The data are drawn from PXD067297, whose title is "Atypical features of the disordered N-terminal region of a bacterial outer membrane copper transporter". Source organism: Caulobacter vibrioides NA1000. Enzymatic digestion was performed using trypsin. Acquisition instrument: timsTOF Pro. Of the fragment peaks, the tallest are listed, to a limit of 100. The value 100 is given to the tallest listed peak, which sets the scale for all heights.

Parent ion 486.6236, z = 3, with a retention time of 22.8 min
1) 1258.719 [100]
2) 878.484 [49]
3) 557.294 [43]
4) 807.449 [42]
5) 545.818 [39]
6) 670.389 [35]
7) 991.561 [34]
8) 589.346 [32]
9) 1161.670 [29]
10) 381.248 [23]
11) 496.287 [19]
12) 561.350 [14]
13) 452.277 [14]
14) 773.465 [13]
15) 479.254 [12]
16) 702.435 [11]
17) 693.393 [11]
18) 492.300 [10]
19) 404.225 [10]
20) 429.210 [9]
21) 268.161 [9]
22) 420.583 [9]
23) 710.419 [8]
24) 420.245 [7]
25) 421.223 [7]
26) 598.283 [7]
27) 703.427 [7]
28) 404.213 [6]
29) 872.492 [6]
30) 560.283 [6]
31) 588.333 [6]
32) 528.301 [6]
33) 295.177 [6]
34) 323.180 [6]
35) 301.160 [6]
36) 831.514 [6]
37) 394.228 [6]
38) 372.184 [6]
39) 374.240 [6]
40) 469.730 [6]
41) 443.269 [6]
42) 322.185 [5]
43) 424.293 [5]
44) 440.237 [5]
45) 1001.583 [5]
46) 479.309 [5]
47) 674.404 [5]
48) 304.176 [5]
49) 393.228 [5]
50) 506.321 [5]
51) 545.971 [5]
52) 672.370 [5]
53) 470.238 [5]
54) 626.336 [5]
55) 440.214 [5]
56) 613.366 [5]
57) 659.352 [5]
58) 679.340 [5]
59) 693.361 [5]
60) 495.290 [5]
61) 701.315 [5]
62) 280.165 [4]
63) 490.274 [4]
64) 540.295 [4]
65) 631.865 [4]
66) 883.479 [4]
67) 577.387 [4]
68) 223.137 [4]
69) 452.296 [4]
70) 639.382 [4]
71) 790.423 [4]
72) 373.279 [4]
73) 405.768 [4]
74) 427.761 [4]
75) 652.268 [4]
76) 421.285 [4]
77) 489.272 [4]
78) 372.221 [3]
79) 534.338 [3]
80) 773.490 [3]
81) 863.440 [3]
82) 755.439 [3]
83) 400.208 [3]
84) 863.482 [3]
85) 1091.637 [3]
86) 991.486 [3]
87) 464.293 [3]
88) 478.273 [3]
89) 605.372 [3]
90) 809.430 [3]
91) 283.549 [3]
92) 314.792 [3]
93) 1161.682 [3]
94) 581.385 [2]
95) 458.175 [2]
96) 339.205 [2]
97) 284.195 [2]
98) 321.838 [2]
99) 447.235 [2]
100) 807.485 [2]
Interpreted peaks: 557.294 -> y6, 670.389 -> y7, 807.449 -> y8, 404.225 -> y8(2+), 878.484 -> y9, 991.561 -> y10, 496.287 -> y10(2+), 545.818 -> y11(2+), 1161.670 -> y12, 1258.719 -> y13, 420.245 -> y13(3+), 372.184 -> y4-NH3, 790.423 -> y8-NH3, 280.165 -> b3-NH3, 284.195 -> internal AVL, 322.185 -> internal LAH, 381.248 -> internal PAVL, 589.346 -> internal PAVLAH, 420.583 -> y13(3+)+i
Peptide call: AKPAVLAHIAPQGGK
Match probability: 0.99
PTMs: none
Chemical formula: C66H112N20O17
Bond coverage: 8 of 14
Observed mass: 1456.849 Da
Order not fixed by the main ion series: A1-K2, A10-K15